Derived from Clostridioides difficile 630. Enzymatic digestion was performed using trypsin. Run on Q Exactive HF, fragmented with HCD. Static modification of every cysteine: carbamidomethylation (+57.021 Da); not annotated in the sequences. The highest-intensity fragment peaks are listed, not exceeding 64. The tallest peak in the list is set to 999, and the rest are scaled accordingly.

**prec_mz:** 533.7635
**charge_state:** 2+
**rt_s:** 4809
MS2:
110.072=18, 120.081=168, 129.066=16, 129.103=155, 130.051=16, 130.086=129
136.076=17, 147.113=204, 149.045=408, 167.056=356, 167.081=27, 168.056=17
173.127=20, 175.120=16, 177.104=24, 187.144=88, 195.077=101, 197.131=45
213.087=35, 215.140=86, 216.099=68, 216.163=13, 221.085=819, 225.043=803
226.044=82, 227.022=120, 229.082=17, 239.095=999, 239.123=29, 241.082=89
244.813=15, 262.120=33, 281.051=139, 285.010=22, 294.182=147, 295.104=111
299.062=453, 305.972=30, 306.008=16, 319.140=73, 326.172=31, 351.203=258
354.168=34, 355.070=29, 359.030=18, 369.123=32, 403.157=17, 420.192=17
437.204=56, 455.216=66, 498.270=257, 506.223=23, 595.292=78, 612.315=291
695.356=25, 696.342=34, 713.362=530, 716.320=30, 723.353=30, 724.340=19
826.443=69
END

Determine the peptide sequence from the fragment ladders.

The precursor m/z of 533.7635 at charge 2+ translates to a neutral mass of 1065.512 Da.

y series | from C-terminus | start H2O + H+ (19.018):
y1 147.113: +128.095 = K
y2 294.182: +147.069 = F
y3 351.203: +57.021 = G
y4 498.270: +147.067 = F
y5 612.315: +114.045 = N
y6 713.362: +101.047 = T
y7 826.443: +113.081 = L/I
Intact peptide (MH+) less the final y ion: 240.08 = an open gap

b ions read from the N-terminal end; the starting point is a proton (1.007):
b? 241.082: +240.075 = an open gap
b? 354.168: +113.086 = L/I
b? 455.216: +101.048 = T
b? 716.320: +261.104 = maybe F + N; order not shown
How far from the last b ion to MH+ minus water? 332.19 = an open gap

The steps fix [240.075 Da]LTNFGFK, where a mass stands for residues that they leave open. L = Leu or Ile.

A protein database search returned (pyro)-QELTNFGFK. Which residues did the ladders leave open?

- (pyro)-QE: calculated 240.075, observed 240.075
Whole peptide: calculated 1065.513 Da, measured 1065.512.

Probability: 0.99
Matched peaks:
120.081: immonium F
129.103: y(1)-H2O
130.086: y(1)-NH3
147.113: y(1)
213.087: a(2)
241.082: b(2)
294.182: y(2)
319.140: int. NFG
326.172: a(3)
351.203: y(3)
354.168: b(3)
437.204: b(4)-H2O
455.216: b(4)
498.270: y(4)
595.292: y(5)-NH3
612.315: y(5)
695.356: y(6)-H2O
696.342: y(6)-NH3
713.362: y(6)
716.320: b(6)
826.443: y(7)